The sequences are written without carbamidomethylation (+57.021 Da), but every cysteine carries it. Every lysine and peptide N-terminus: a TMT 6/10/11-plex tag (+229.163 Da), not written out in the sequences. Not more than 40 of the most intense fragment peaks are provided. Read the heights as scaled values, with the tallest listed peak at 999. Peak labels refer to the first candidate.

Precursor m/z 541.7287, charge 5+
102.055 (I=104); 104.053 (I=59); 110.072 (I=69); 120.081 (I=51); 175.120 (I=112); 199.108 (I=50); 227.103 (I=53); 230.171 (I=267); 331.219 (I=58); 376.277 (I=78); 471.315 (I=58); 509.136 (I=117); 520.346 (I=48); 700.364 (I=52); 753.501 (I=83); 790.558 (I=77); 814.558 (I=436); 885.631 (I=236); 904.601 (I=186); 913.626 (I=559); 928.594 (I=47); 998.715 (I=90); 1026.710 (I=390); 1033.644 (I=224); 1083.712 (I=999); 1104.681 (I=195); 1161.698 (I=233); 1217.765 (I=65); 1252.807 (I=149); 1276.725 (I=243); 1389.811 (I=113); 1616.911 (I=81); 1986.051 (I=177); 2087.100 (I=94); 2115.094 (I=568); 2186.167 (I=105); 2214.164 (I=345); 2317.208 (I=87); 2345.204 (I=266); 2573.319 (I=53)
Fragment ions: 175.120 y1, 814.558 b4, 913.626 b5, 1026.710 b6, 1252.807 b8, 1104.681 y8-64, 1161.698 y9-64, 885.631 a5, 998.715 a6, 102.055 E immonium, 104.053 M immonium, 120.081 F immonium, 230.171 whole tag
Interpretation: AVGKVIPELNGKLTGM[Oxidation]AFR (confidence 90%)
Modifications: oxidation on M16 | Molecular formula: C114[13C]12H213N28[15N]3O31S | Calculated mass: 2703.6078 Da | Mass error: -0.3 ppm | Explained intensity: 40% | Bond coverage: 5 of 18 | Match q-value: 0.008 | Protein match: Glyceraldehyde-3-phosphate dehydrogenase (GAPDH, P04406) | Species: Homo sapiens | Observed mass: 2703.607 Da | Residues the ladder does not order: A1-K4, P7-E8, L9-F18

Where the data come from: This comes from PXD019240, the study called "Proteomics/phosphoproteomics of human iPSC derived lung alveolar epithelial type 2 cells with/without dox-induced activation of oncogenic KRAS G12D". The sample derives from Homo sapiens. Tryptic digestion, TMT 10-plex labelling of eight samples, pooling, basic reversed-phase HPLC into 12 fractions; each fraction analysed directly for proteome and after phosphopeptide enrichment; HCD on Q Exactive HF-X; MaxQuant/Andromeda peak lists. Recorded for this sample: strain: iPSC line with NKX2-1 GFP and SFTPC tdTomato reporters; material: iPSC-derived alveolar epithelial type 2 cells; genotype: doxycycline-inducible KRAS G12D in AAVS1; extract: whole proteome; tmt mix: doxycycline vs vehicle. Proteins were proteolysed with trypsin. Instrument for these spectra: Q Exactive HF-X. Note that fragments of known charge are reported as if singly charged.